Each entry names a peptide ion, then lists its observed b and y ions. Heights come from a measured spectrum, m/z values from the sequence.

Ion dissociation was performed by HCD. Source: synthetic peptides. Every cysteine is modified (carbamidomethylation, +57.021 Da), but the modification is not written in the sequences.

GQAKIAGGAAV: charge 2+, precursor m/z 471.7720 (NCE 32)
118.086 82 (y(1)), 186.087 42 (b(2)), 189.123 92 (y(2)), 257.124 32 (b(3)), 260.160 3 (y(3)),
374.203 2 (y(5)), 377.714 6 (b(9)++), 385.219 13 (b(4)), 445.241 3 (y(6)), 498.303 53 (b(5)),
569.341 58 (b(6)), 626.362 9 (b(7)), 683.383 55 (b(8)), 686.420 10 (y(8)), 754.421 100 (b(9)),
757.457 28 (y(9)), 825.458 32 (b(10))

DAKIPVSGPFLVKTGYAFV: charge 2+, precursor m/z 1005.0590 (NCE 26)
265.155 3 (y(2)), 315.166 32 (b(3)), 428.250 100 (b(4)), 525.303 2 (b(5)), 624.372 7 (b(6)),
657.324 2 (y(6)), 711.404 5 (b(7)), 768.425 3 (b(8)), 785.419 9 (y(7)), 791.437 11 (y(15)++),
837.467 4 (b(16)++), 847.979 8 (y(16)++), 872.985 9 (b(17)++), 884.488 4 (y(8)), 912.027 6 (y(17)++),
946.519 13 (b(18)++), 947.545 10 (y(18)++), 997.572 2 (y(9)), 1012.546 2 (b(10)), 1125.630 4 (b(11)),
1224.699 5 (b(12)), 1241.693 5 (y(11)), 1298.714 5 (y(12)), 1385.746 4 (y(13)), 1581.868 15 (y(15))

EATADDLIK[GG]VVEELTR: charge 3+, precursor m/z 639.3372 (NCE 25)
175.119 5 (y(1)), 201.087 10 (b(2)), 276.167 11 (y(2)), 302.135 3 (b(3)), 324.172 2 (y(5)++),
373.706 10 (y(6)++), 389.251 11 (y(3)), 423.240 3 (y(7)++), 518.293 26 (y(4)), 536.269 3 (b(9)++),
544.309 45 (y(8)++), 585.804 3 (b(10)++), 600.851 11 (y(9)++), 603.226 1 (b(6)), 647.336 100 (y(5)),
657.393 4 (y(10)++), 714.906 10 (y(11)++), 716.310 5 (b(7)), 746.404 66 (y(6)), 772.420 23 (y(12)++),
807.938 19 (y(13)++), 829.394 7 (b(8)), 845.473 34 (y(7)), 858.462 34 (y(14)++), 871.446 2 (b(15)++),
893.981 4 (y(15)++), 1071.532 2 (b(9)), 1087.611 7 (y(8)), 1170.600 2 (b(10)), 1200.695 1 (y(9))

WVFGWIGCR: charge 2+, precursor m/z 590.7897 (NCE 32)
175.119 3 (y(1)), 286.155 16 (b(2)), 392.171 13 (y(3)), 505.255 14 (y(4)), 691.334 8 (y(5)),
748.356 29 (y(6)), 895.424 100 (y(7)), 994.493 13 (y(8))

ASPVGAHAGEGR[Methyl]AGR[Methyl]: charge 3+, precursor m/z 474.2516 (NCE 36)
159.076 4 (b(2)), 189.135 3 (y(1)), 256.129 1 (b(3)), 272.669 8 (y(5)++), 317.193 2 (y(3)),
365.701 5 (y(7)++), 401.220 14 (y(8)++), 469.749 21 (y(9)++), 505.268 11 (y(10)++), 533.779 100 (y(11)++),
544.331 2 (y(5)), 583.313 42 (y(12)++), 588.299 4 (b(13)++), 631.839 21 (y(13)++), 730.395 1 (y(7)),
801.433 2 (y(8))

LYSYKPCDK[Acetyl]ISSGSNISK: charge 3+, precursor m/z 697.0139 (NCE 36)
147.113 14 (y(1)), 234.145 40 (y(2)), 277.155 29 (b(2)), 347.229 10 (y(3)), 364.187 11 (b(3)),
461.272 6 (y(4)), 548.304 3 (y(5)), 605.325 23 (y(6)), 655.345 3 (b(5)), 692.357 20 (y(7)),
717.848 27 (y(13)++), 779.389 100 (y(8)), 781.896 14 (y(14)++), 892.473 25 (y(9)), 906.943 13 (y(16)++),
1062.579 11 (y(10)), 1177.606 5 (y(11)), 1197.561 5 (b(9)), 1337.637 3 (y(12)), 1434.689 51 (y(13))

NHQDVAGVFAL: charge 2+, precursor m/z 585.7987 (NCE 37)
132.102 24 (y(1)), 203.139 30 (y(2)), 252.109 23 (b(2)), 333.154 3 (b(6)++), 350.207 2 (y(3)),
361.664 5 (b(7)++), 380.168 9 (b(3)), 411.199 2 (b(8)++), 495.195 21 (b(4)), 594.263 24 (b(5)),
665.300 17 (b(6)), 722.322 100 (b(7)), 821.390 76 (b(8)), 968.458 9 (b(9))

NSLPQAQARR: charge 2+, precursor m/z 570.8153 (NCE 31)
175.119 39 (y(1)), 202.082 48 (b(2)), 315.166 39 (b(3)), 331.220 2 (y(2)), 365.209 1 (y(6)++),
402.257 4 (y(3)), 413.736 100 (y(7)++), 470.278 29 (y(8)++), 513.794 11 (y(9)++), 601.353 8 (y(5)),
729.411 3 (y(6)), 826.464 72 (y(7)), 939.548 2 (y(8)), 966.512 25 (b(9))

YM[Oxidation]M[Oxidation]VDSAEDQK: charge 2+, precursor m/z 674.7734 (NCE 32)
147.113 20 (y(1)), 275.171 52 (y(2)), 311.106 87 (b(2)), 390.198 28 (y(3)), 458.141 46 (b(3)),
519.241 22 (y(4)), 519.724 7 (y(9)++), 557.210 11 (b(4)), 590.278 15 (y(5)), 593.242 41 (y(10)++),
672.237 11 (b(5)), 677.310 49 (y(6)), 792.337 100 (y(7)), 891.405 73 (y(8)), 1038.441 90 (y(9)),
1185.476 5 (y(10))

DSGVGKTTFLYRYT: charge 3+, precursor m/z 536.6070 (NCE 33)
120.066 9 (y(1)), 203.066 26 (b(2)), 260.088 9 (b(3)), 283.129 3 (y(2)), 301.650 2 (y(4)++),
358.192 5 (y(5)++), 359.156 5 (b(4)), 416.178 2 (b(5)), 439.230 15 (y(3)), 585.295 1 (b(11)++),
596.822 6 (y(9)++), 602.293 100 (y(4)), 625.332 24 (y(10)++), 645.320 5 (b(7)), 663.346 2 (b(12)++),
674.867 7 (y(11)++), 703.377 32 (y(12)++), 715.377 63 (y(5)), 746.368 10 (b(8)), 746.893 2 (y(13)++),
862.446 28 (y(6)), 893.436 5 (b(9)), 963.493 23 (y(7)), 1064.541 32 (y(8)), 1249.658 3 (y(10))